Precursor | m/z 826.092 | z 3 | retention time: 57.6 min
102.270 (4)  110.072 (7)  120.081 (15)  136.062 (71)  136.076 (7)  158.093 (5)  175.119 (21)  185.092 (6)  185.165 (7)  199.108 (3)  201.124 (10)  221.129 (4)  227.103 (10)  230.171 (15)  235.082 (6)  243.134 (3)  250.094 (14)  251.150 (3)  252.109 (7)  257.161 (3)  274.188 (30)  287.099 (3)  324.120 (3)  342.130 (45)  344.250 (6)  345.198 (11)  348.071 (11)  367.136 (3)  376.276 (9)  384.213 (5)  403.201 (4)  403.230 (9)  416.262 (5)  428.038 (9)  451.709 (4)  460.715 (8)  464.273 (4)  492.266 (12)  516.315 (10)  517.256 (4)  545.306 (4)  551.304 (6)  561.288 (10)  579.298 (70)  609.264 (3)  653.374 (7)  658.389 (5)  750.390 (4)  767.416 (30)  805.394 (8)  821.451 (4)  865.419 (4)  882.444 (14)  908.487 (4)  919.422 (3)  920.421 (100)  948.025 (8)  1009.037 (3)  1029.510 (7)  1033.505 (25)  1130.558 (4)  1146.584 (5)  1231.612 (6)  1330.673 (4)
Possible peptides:
1) (tmt)-DFSPEDIIVTTFN(deam)NHIEVR - 0.99
Calculated mass: 2475.2485 Da; Backbone bonds with an ion: 17 of 18; Protein match: Heat shock protein beta-7 (Hspb7, P35385); Position in protein: 89-107; Protein's organism: Mus musculus; Precursor neutral mass: 2475.254 Da; Order taken from the database: P4-E5
Marked peaks: {"110.072": "H immonium", "120.081": "F immonium", "158.093": "y1-NH3", "175.119": "y1", "185.092": "SP internal", "199.108": "PE-CO internal", "201.124": "VT internal", "227.103": "PE internal", "230.171": "intact tag", "243.134": "IE internal", "251.150": "HI internal", "252.109": "NH internal", "257.161": "y2-NH3", "274.188": "y2", "324.120": "PED-H2O internal", "342.130": "PED internal", "345.198": "b1", "367.136": "N(deam)NH internal", "384.213": "y6(2+)", "403.230": "y3", "464.273": "a2", "492.266": "b2", "516.315": "y4", "551.304": "a3", "561.288": "b3-H2O", "579.298": "b3", "653.374": "y5", "750.390": "y6-NH3", "767.416": "y6", "805.394": "b5", "865.419": "y7-NH3", "882.444": "y7", "920.421": "b6", "1029.510": "y8", "1033.505": "b7", "1130.558": "y9", "1146.584": "b8", "1231.612": "y10", "1330.673": "y11"}

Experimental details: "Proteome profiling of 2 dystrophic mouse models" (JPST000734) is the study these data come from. Taxon: Mus musculus. Sample details: strain: C57BL/6 background; material: tibialis anterior muscle; health: mixed: healthy and Duchenne muscular dystrophy models; time: 80 weeks of age; multiplexed genotypes: wild type, mdx, mdx52 (3 mice each); fraction: IEF fraction 01. Proteolytic enzyme: trypsin. Acquired on Q Exactive with HCD.